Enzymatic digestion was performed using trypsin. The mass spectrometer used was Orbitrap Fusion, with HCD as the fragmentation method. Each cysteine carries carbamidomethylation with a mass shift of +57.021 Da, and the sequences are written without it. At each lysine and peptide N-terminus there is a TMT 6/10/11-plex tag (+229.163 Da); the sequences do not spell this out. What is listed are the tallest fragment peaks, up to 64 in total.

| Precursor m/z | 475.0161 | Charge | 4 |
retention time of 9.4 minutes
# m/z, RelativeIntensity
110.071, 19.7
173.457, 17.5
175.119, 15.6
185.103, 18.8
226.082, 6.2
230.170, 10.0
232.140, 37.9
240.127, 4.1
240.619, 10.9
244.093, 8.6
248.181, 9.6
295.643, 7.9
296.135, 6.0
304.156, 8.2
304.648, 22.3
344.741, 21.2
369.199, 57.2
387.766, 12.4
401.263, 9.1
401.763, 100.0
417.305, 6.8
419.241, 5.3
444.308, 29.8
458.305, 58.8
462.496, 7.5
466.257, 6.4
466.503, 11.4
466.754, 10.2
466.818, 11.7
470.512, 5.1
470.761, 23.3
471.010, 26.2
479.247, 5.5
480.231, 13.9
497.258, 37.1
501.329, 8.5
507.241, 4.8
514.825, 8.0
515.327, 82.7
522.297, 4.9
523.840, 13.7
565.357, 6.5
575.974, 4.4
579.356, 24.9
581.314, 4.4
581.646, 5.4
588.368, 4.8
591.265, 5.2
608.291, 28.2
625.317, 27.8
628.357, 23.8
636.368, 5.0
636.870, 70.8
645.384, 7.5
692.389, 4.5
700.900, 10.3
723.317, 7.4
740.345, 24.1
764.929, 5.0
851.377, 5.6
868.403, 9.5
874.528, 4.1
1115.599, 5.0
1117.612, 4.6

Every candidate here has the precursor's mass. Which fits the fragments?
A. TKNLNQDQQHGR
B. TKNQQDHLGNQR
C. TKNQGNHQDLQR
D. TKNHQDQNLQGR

TKNLNQDQQHGR, labeled A. Count the b and y ions that match: 16 for A, 3 for B, 4 for C and 4 for D.

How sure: 99%
Fragment ions:
immonium H 110.071
y1 175.119
y3^2 185.103
intact tag 230.170
y2 232.140
y4-17^2 240.619
internal-QD 244.093
y5-17^2 304.648
b2^2 344.741
y3 369.199
b3^2 401.763
b4^2 458.305
precursor-18^4 470.512
precursor-17^4 470.761
precursor-17^4 iso1 471.010
y4-18 479.247
y4-17 480.231
y4 497.258
b5^2 515.327
b6^2 579.356
y5-17 608.291
y5 625.317
b7-17^2 628.357
b7^2 636.870
b8-17^2 692.389
b8^2 700.900
y6-17 723.317
y6 740.345
b9^2 764.929
y7-17 851.377
y7 868.403